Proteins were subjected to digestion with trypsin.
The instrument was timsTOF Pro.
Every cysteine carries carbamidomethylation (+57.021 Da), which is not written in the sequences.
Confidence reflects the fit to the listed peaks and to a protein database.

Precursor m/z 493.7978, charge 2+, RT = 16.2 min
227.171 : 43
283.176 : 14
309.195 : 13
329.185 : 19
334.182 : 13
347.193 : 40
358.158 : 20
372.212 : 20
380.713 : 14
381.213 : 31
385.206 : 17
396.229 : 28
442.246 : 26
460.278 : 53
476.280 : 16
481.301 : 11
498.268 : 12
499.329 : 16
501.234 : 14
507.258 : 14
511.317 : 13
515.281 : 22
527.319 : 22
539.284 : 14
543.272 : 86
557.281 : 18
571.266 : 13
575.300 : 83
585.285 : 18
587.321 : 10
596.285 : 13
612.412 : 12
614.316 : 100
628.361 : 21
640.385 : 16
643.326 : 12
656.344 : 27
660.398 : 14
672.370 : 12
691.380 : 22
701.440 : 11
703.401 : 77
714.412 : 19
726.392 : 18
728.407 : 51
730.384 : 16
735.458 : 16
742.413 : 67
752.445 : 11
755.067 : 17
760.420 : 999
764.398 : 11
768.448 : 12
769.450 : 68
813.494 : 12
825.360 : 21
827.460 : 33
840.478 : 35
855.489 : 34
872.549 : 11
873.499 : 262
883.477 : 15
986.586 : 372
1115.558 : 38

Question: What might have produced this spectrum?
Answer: LIGKDIEAK
Match probability: 99%

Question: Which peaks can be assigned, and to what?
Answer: {"y3": 347.193, "y4": 460.278, "y5": 575.300, "y6": 703.401, "y7": 760.420, "y7++": 380.713, "y8": 873.499, "b2": 227.171, "b5": 527.319, "b7": 769.450, "b8": 840.478, "y3-H2O": 329.185, "y7-H2O": 742.413, "y8-H2O": 855.489, "precursor": 986.586, "DIE internal": 358.158}